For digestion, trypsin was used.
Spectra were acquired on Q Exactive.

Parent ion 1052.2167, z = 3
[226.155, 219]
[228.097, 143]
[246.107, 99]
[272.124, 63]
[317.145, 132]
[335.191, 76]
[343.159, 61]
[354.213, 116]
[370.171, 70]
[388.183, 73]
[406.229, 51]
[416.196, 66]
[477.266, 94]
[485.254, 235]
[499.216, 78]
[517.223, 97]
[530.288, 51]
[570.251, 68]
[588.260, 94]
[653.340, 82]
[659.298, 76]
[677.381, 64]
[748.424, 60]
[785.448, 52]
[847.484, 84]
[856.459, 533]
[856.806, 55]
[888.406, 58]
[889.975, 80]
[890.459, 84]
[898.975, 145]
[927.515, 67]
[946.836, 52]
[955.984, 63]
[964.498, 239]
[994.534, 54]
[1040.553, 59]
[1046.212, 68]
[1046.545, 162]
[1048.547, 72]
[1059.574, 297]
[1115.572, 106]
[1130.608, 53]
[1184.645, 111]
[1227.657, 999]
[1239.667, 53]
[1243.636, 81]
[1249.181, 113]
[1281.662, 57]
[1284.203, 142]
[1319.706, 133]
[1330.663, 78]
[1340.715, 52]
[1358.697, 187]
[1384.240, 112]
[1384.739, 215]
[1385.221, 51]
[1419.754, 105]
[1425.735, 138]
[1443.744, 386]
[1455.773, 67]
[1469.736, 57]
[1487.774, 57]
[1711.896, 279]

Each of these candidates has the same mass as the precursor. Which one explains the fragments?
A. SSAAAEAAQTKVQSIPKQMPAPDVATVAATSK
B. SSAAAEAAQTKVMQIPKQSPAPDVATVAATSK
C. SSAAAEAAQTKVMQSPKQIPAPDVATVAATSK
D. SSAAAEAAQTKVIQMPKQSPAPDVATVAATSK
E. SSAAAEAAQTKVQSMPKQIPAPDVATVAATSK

Choose A, SSAAAEAAQTKVQSIPKQMPAPDVATVAATSK. b and y ions matched to peaks: 32 for A, 26 for B, 25 for C, 26 for D and 27 for E.

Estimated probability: 99%
What each peak is:
| m/z | ion |
|---|---|
| 226.16 | int. PK |
| 228.10 | b3-H2O |
| 246.11 | b3 |
| 272.12 | int. AAE |
| 317.15 | b4 |
| 335.19 | y3 |
| 343.16 | int. AAAE |
| 354.21 | int. PKQ |
| 370.17 | b5-H2O |
| 388.18 | b5 |
| 406.23 | y4 |
| 477.27 | y5 |
| 485.25 | int. PKQM |
| 499.22 | b6-H2O |
| 517.22 | b6 |
| 530.29 | y11²⁺ |
| 570.25 | b7-H2O |
| 588.26 | b7 |
| 653.34 | int. PKQMPA |
| 659.30 | b8 |
| 677.38 | y7 |
| 748.42 | y8 |
| 847.48 | y9 |
| 856.46 | y17²⁺ |
| 888.41 | b10 |
| 889.98 | b18-H2O²⁺ |
| 890.46 | b18-NH3²⁺ |
| 898.98 | b18²⁺ |
| 955.98 | b19-NH3²⁺ |
| 964.50 | b19²⁺ |
| 1046.21 | prec-H2O³⁺ |
| 1046.55 | prec-NH3³⁺ |
| 1048.55 | b21²⁺ |
| 1059.57 | y11 |
| 1115.57 | b12 |
| 1130.61 | y12 |
| 1184.65 | y23²⁺ |
| 1227.66 | y13 |
| 1239.67 | y24-H2O²⁺ |
| 1243.64 | b13 |
| 1281.66 | b26-NH3²⁺ |
| 1284.20 | y25²⁺ |
| 1319.71 | y26²⁺ |
| 1330.66 | b14 |
| 1358.70 | y14 |
| 1384.24 | y27²⁺ |
| 1384.74 | y27²⁺ 13C |
| 1419.75 | y28²⁺ |
| 1425.74 | b15-H2O |
| 1443.74 | b15 |
| 1469.74 | y15-NH3 |
| 1711.90 | y17 |